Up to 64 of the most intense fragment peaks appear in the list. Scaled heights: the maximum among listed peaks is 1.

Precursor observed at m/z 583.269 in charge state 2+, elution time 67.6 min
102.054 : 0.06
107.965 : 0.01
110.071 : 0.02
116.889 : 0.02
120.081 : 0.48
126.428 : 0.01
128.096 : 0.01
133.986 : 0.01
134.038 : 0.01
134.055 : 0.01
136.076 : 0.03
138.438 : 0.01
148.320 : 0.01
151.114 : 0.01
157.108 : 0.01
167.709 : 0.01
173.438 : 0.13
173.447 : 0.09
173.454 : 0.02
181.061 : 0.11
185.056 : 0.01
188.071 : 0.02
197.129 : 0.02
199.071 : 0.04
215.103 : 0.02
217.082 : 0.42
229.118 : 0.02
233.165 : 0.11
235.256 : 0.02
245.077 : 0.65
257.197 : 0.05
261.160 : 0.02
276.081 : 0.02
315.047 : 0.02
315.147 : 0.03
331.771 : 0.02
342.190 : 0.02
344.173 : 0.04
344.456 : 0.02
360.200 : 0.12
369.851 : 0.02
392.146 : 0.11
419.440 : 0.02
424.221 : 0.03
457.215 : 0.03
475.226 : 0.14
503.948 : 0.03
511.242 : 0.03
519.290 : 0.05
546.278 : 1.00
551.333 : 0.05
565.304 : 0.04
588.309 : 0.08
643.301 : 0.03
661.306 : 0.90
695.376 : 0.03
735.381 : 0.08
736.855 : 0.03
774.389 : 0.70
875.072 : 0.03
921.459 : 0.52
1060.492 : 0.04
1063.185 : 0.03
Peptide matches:
1) DEFLDGQRW (very high)
Modified residues: none
Formula: C52H72N14O17
Intensity explained: 75%
Cleavages seen: 4 of 8
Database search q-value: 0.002
Protein: Mannosyl-oligosaccharide 1,2-alpha-mannosidase IB (MAN1A2, O60476)
Position in protein: 241-249
Species: Homo sapiens
Ion assignments: 546.28 y4, 661.31 y5, 774.39 y6, 245.08 b2, 921.46 y7, 120.08 imm F, 217.08 a2, 392.15 b3, 233.17 int. FL-CO, 102.05 imm E, 344.17 y2-NH3, 643.30 y5-H2O, 457.22 int. DGQR, 342.19 int. GQR, 229.12 int. LD, 261.16 int. FL

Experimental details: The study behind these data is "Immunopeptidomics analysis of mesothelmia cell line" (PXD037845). The sample was prepared from Homo sapiens. Protease digestion: not performed. The peptides were measured on Orbitrap Fusion.